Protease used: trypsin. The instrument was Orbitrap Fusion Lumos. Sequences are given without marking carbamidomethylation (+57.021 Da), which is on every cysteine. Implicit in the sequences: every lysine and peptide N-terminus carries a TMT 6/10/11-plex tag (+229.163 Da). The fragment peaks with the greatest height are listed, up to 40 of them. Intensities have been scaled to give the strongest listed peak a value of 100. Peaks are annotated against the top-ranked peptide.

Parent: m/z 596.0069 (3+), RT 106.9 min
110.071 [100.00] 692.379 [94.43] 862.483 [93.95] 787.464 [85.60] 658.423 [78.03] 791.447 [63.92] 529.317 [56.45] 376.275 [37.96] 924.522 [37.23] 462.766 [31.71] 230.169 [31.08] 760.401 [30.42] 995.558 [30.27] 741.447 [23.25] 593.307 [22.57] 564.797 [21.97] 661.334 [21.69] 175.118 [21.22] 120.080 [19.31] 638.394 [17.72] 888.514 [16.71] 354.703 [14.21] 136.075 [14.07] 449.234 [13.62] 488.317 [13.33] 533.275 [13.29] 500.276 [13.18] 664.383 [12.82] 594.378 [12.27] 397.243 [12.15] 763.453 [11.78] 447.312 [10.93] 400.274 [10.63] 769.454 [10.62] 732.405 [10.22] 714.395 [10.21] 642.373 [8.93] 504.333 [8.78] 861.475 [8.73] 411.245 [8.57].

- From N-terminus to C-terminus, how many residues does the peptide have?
  14 amino acid residues.

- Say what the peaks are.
  175.12: y1
488.32: y4
658.42: y6
787.46: y7
924.52: y8
462.77: y8²⁺
995.56: y9
400.27: b2
529.32: b3
692.38: b4
791.45: b5
862.48: b6
500.28: b7²⁺
564.80: b8²⁺
593.31: b9²⁺
769.45: y7-H2O
664.38: a4
763.45: a5
110.07: immonium H
136.08: immonium Y
230.17: whole tag

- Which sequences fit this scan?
  1. GLEYVAHEGLVTLR (confidence 0.99)

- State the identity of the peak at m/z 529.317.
  m/z 529.317 is assigned as b3, that is, the first 3 residues (GLE), charge 1+.